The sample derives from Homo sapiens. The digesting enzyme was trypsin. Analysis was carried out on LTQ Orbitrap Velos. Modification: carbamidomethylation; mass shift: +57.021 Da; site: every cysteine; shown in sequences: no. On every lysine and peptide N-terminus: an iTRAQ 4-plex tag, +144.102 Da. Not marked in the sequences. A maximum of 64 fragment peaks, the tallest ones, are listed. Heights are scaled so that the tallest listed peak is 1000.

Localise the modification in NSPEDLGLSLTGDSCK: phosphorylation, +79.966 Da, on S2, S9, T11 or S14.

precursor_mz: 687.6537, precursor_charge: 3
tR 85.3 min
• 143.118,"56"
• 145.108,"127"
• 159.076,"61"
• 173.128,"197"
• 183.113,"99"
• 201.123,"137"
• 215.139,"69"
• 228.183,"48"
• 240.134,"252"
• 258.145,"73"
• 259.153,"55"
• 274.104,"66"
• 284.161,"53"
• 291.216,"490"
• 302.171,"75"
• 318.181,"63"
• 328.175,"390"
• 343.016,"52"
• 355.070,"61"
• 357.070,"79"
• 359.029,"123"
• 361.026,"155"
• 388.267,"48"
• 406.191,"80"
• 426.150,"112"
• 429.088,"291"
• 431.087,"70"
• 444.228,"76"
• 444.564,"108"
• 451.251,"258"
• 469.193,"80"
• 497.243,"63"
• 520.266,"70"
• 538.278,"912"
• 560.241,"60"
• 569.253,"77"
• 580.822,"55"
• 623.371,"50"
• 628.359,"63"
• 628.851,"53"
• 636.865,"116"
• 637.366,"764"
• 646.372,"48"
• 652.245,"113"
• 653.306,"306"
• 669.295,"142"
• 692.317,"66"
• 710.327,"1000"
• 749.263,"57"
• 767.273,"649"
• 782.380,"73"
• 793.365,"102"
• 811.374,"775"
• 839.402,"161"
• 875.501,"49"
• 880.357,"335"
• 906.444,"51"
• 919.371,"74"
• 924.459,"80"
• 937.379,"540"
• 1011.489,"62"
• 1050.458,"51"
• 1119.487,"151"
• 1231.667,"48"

S2 carries the modification: NS(ph)PEDLGLSLTGDSCK. What is seen for b5 at 767.273, b6 at 880.357 and b7 at 937.379 fits S2 and does not fit S9. ion(s): b5 at 767.273, y6 at 811.374 and b7 at 937.379 | fits: S2 | does not fit: T11. Putting the modification on S2 matches y3 at 538.278, y5 at 710.327 and y6 at 811.374; putting it on S14 does not.

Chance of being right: 0.99
Ion assignments: intact tag at 145.11, int(TG) at 159.08, int(LS-CO) at 173.13, int(LS-H2O) at 183.11, int(LS) at 201.12, int(LT) at 215.14, int(GLS-H2O) at 240.13, int(GLS) at 258.15, b1 at 259.15, int(TGD) at 274.10, int(SLT-H2O) at 284.16, y1 at 291.22, int(SLT) at 302.17, b2-H3PO4 at 328.18, y6++ at 406.19, b2 at 426.15, y2 at 451.25, y8-H2O++ at 497.24, y3-H2O at 520.27, y3 at 538.28, b4 at 652.25, y4 at 653.31, b5-H3PO4 at 669.30, y5-H2O at 692.32, y5 at 710.33, b5-H2O at 749.26, b5 at 767.27, b6-H3PO4 at 782.38, y6-H2O at 793.37, y6 at 811.37, b7-H3PO4 at 839.40, b6 at 880.36, y7-H2O at 906.44, b7-H2O at 919.37, y7 at 924.46, b7 at 937.38, y8 at 1011.49, b8 at 1050.46, b9-H2O at 1119.49